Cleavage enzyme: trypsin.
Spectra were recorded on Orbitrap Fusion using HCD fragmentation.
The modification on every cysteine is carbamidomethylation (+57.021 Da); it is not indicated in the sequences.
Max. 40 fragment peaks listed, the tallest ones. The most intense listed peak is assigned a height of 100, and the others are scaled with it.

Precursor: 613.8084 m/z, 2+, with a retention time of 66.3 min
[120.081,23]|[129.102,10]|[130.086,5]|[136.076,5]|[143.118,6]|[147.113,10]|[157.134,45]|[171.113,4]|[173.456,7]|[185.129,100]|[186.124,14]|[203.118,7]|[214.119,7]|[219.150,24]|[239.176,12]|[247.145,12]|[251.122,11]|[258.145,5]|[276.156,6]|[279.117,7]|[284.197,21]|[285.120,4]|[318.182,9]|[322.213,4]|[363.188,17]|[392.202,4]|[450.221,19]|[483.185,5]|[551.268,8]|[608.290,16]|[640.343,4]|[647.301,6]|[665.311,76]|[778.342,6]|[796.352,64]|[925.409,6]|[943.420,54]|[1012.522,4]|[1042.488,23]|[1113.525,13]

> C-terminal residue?
That is lysine (K).

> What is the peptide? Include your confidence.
{"IAVFMGGTSSEK": "almost certain"}

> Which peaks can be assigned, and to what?
- 120.081: F immonium
- 129.102: y1-H2O
- 130.086: y1-NH3
- 143.118: internal-AV-CO
- 147.113: y1
- 157.134: a2
- 171.113: internal-AV
- 185.129: b2
- 219.150: internal-VF-CO
- 247.145: internal-VF
- 251.122: internal-FM-CO
- 258.145: y2-H2O
- 276.156: y2
- 279.117: internal-FM
- 284.197: b3
- 318.182: internal-AVF
- 363.188: y3
- 450.221: y4
- 551.268: y5
- 608.290: y6
- 647.301: y7-H2O
- 665.311: y7
- 778.342: y8-H2O
- 796.352: y8
- 925.409: y9-H2O
- 943.420: y9
- 1042.488: y10
- 1113.525: y11

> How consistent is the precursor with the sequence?
Referenced to the computed m/z of 613.8079, the error is +0.8 ppm.

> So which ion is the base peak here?
The peak at m/z 185.129 comes from b2, that is, the first 2 residues (IA), charge 1+.

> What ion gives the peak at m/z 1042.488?
The peak at m/z 1042.488 is assigned to y10, which represents the last 10 residues (VFMGGTSSEK), charge 1+.

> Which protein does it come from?
D-alanine--D-alanine ligase (ddl, Q8RDQ4), residues 3 to 14.